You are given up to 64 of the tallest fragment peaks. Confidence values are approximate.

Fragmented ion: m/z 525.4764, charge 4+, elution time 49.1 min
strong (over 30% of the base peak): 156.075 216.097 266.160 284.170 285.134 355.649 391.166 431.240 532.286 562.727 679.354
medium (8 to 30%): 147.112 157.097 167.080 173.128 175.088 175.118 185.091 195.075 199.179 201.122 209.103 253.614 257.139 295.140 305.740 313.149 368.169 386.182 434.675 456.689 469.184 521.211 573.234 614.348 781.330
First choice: PSQMEHAMETM(ox)MFTFHK 55%; alternatively PSQMEHAMETMM(ox)FTFHK 40%
The doubt is over which residue is modified.
From protein: Protein S100-A10 (S100A10, P60903)
Organism: Homo sapiens
Fragment ions for the first candidate: y1 (147.112); a2 (157.097); b2-H2O (167.080); b2 (185.091); int(HA) (209.103); int(SQ) (216.097); int(FH-CO) (257.139); y2-H2O (266.160); y2 (284.170); int(FH) (285.134); b3-H2O (295.140); b3 (313.149); b6++ (355.649); int(TFH-H2O) (368.169); int(TFH) (386.182); b7++ (391.166); y3 (431.240); b8++ (456.689); int(MEHA) (469.184); b9++ (521.211); y4 (532.286); b10-H2O++ (562.727); b5 (573.234); y5 (679.354); b7 (781.330)

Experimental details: The analysed material came from Homo sapiens. The sample: material: skin, forearm (sun-exposed); extract: cellular fraction (NaCl/CHAPS). The digest was prepared with trypsin. The mass spectrometer used for acquisition was LTQ Orbitrap Velos.